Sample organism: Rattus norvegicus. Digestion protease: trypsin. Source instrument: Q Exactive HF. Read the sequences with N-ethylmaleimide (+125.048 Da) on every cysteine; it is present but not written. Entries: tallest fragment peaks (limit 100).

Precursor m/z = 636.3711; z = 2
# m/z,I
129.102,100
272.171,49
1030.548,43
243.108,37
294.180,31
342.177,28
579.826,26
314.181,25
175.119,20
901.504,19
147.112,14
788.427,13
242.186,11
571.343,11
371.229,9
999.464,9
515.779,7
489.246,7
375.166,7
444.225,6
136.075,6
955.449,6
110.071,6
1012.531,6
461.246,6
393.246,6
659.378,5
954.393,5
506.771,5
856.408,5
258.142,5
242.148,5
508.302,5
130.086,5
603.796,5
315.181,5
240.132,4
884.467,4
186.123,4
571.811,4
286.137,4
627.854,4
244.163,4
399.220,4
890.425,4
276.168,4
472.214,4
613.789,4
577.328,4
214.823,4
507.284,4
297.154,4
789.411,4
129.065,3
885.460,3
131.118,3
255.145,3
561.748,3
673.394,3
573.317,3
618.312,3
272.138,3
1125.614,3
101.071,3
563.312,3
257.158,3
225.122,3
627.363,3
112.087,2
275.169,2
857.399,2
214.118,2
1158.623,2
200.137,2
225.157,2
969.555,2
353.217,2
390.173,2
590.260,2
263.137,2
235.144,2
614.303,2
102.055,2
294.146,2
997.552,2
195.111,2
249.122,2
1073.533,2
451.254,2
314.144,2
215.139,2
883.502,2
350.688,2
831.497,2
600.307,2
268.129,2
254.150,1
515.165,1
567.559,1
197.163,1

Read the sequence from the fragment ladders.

For precursor m/z 636.3711 and charge 2+: neutral mass 1270.728 Da.

We read the y series from the C-terminus, starting from water plus a proton (19.018):
y1 147.112: +128.094 = K
y2 275.169: +128.057 = Q
y? 673.394: +398.225 = an open gap
y? 788.427: +115.033 = D
y? 901.504: +113.077 = L/I
y? 1030.548: +129.044 = E
y? 1158.623: +128.075 = K
Remaining mass between the last y ion and MH+: 113.11 = L/I

Starting from a proton (1.007), the b series reads from the N-terminus:
b2 242.186: +241.179 = a gap that fits K + L/I (order open)
b3 371.229: +129.043 = E
b? 884.467: +513.238 = an open gap
b? 997.552: +113.085 = L/I
b? 1125.614: +128.062 = Q
Between the last b ion and the whole peptide (MH+ - H2O): 128.11 = K

Across the two ladders, b 884.467 to the complement of y 673.394: 285.12 = an open gap

Combined: LKELD[285.12]LQK. These steps give only the mass of each gap. L is written for L/I.

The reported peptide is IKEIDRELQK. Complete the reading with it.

285.12 = RE (calculated 285.144)
The peptide's calculated mass is 1270.725 Da.

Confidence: 0.99
Interpreted peaks: immonium Q at 101.071; immonium E at 102.055; immonium R-NH3 at 112.087; y(1)-H2O at 129.102; y(1)-NH3 at 130.086; y(1) at 147.112; b(2)-NH3 at 225.157; b(2) at 242.186; y(2)-H2O at 257.158; y(2)-NH3 at 258.142; y(2) at 275.169; b(3)-H2O at 353.217; b(3) at 371.229; y(7)(2+) at 451.254; y(8)-H2O(2+) at 506.771; y(8)(2+) at 515.779; b(9)(2+) at 563.312; y(9)(2+) at 579.826; precursor-H2O(2+) at 627.363; precursor-NH3(2+) at 627.854; y(5) at 673.394; y(6) at 788.427; y(7)-H2O at 883.502; b(7) at 884.467; y(7) at 901.504; b(8) at 997.552; y(8)-H2O at 1012.531; y(8) at 1030.548; b(9) at 1125.614; y(9) at 1158.623